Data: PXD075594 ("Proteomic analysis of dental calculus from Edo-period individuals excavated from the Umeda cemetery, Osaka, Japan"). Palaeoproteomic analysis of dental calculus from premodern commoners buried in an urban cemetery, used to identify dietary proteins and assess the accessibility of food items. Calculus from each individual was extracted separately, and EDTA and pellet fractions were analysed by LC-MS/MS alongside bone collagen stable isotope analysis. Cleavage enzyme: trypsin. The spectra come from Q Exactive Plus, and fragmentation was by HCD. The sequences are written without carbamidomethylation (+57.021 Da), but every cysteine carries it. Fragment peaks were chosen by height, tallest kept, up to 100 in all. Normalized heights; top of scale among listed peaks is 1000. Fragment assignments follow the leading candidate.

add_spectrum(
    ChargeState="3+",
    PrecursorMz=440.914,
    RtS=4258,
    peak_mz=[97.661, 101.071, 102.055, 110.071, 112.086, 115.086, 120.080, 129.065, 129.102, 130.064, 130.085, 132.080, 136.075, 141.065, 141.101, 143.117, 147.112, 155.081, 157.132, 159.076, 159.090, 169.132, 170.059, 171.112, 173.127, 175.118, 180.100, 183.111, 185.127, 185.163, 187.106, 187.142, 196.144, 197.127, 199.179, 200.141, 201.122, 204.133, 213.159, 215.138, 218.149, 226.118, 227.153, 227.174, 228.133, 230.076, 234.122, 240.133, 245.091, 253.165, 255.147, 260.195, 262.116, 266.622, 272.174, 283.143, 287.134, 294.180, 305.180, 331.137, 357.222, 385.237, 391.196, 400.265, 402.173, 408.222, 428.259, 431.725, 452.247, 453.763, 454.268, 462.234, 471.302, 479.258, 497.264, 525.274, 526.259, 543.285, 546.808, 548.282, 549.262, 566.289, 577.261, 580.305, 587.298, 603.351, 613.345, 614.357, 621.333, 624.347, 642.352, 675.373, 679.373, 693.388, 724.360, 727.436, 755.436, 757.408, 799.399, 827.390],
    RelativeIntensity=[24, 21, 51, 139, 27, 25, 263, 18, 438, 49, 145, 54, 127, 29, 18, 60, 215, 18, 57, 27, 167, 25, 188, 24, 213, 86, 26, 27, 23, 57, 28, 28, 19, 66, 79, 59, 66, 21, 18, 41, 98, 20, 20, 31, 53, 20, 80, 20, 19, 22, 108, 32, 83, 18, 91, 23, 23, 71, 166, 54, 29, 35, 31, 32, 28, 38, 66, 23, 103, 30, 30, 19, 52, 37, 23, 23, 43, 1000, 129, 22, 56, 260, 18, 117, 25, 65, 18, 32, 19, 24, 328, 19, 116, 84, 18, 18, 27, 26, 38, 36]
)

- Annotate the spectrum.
  - y1+ +K, 147.11
- y2+ +A, 218.15
- y3+ +S, 305.18
- y4+ +F, 452.25
- y5+ +N, 566.29
- y6+ +I, 679.37
- b3+ +RLS, 357.22
- b4+ +A, 428.26
- b5+ +D, 543.29
- b6+ +V, 642.35
- b7+ +I, 755.44
- y1-H2O+, 129.10
- y1-NH3+, 130.09
- y2-NH3+, 201.12
- y5-H2O+, 548.28
- y5-NH3+, 549.26
- b2-NH3+, 253.17
- b5-H2O+, 525.27
- b5-NH3+, 526.26
- b6-H2O+, 624.35
- a4+, 400.27
- a6+, 614.36
- internal-SA-H2O, 141.07
- internal-SA, 159.08
- internal-VI-CO, 185.16
- internal-VI, 213.16
- internal-IN, 228.13
- internal-NF-CO, 234.12
- internal-NF, 262.12
- internal-INFS, 462.23
- Imm-R-NH3, 112.09
- Imm-F, 120.08

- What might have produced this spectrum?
  #1 RLSADVINFSAK [99%]

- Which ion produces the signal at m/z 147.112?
  m/z 147.112 = y1+; the last residue (K), charge 1+.

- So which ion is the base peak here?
  The ion b5+ gives the peak at m/z 543.285; it corresponds to the first 5 residues (RLSAD), charge 1+.